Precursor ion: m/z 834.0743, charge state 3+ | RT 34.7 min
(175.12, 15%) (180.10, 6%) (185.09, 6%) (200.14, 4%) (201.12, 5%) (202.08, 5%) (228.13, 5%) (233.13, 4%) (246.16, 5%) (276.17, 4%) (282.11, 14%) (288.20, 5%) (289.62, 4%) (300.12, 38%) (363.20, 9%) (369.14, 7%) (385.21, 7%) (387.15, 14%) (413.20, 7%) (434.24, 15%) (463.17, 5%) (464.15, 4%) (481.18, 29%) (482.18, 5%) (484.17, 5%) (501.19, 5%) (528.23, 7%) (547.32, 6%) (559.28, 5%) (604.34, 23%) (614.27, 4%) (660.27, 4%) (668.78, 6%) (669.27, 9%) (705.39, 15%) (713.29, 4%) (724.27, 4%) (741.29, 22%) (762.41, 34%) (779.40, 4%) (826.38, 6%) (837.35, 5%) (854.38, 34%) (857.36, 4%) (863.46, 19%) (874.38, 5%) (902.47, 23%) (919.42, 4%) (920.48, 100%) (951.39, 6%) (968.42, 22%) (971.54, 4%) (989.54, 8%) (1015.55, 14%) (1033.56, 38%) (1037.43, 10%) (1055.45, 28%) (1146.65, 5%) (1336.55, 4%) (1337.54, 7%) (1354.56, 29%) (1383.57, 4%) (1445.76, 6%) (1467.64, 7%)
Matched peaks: y10 at 920.48, y11 at 1033.56, internal PSD at 300.12, b7 at 854.38, y8 at 762.41, b12 at 1354.56, b4 at 481.18, b9 at 1055.45, y6 at 604.34, y10-H2O at 902.47, b8 at 968.42, b6 at 741.29, y9 at 863.46, y4 at 434.24, y7 at 705.39, y1 at 175.12, internal SPSD at 387.15, y11-H2O at 1015.55, internal PSD-H2O at 282.11, b9-H2O at 1037.43, b12-NH3²⁺ at 669.27, y3 at 363.20, b13 at 1467.64, b9²⁺ at 528.23, b12-NH3 at 1337.54, internal PSDI at 413.20, internal SP at 185.09, b8-NH3 at 951.39, y5 at 547.32, a7 at 826.38, b12-H2O²⁺ at 668.78, y15 at 1445.76, b7-NH3 at 837.35, b4-H2O at 463.17, y12 at 1146.65, internal NS at 202.08, internal LN at 228.13, b5²⁺ at 289.62, b6-NH3 at 724.27, b12-H2O at 1336.55, internal LN-CO at 200.14, y2 at 276.17, b4-NH3 at 464.15, a6 at 713.29
Ranked matches:
  HN[+0.9840]NNPYLNSPSDILGTGTGIASTR: 40%
  HNN[+0.9840]NPYLNSPSDILGTGTGIASTR: 35%
  HNNN[+0.9840]PYLNSPSDILGTGTGIASTR: 20%
Too few site-determining ions to place the modification firmly.
From protein: Serine/threonine-protein kinase PTK2/STK2 (PTK2, P47116)

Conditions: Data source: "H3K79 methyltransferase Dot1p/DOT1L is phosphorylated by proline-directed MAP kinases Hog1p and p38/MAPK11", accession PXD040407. The sample was obtained from Saccharomyces cerevisiae. The study maps sites on the H3K79 methyltransferase Dot1p that are phosphorylated by the MAP kinase Hog1p, using in vitro kinase assays with dead-kinase controls (Hog1p-K52R, Hog1p-D144A) to rule out co-purified kinases. This entry holds one run: Dot1p purified from a yeast hog1 slt2 double-knockout strain. Peptides analysed by nano-LC-MS/MS with HCD on an Orbitrap (Q Exactive). The proteins underwent trypsin digestion. Instrument: Q Exactive HF.